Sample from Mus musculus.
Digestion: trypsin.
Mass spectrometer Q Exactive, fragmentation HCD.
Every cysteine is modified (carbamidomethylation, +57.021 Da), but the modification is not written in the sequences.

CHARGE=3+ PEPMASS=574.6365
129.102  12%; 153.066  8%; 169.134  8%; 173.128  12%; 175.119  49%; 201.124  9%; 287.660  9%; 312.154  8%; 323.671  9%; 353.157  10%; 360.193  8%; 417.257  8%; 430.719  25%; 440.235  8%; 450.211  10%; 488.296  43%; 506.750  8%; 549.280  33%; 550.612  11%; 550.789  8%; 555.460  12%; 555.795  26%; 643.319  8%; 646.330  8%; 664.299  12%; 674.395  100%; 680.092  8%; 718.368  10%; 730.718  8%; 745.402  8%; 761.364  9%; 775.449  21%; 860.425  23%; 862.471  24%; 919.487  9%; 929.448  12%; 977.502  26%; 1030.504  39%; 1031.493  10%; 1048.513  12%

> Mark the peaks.
y1 +R	175.119
y2 +K[GG]	417.257
y3 +A	488.296
y5 +VS	674.395
y6 +T	775.449
y7 +S	862.471
y8 +D	977.502
b5	549.280
b6 +P	646.330
b6++	323.671
b7 +V	745.402
b8 +D	860.425
b8++	430.719
b10 +ST	1048.513
b9-H2O	929.448
b10-H2O	1030.504
b10-NH3	1031.493
a2	169.134
internal TV-CO	173.128
internal TV	201.124
internal PVD	312.154
internal HNT	353.157
internal PHNT	450.211

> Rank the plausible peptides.
#1 VPHNTPVDSTVSAK[GG]R (very strong)

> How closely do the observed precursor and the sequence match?
Computed m/z 574.6358, giving +1.2 ppm error.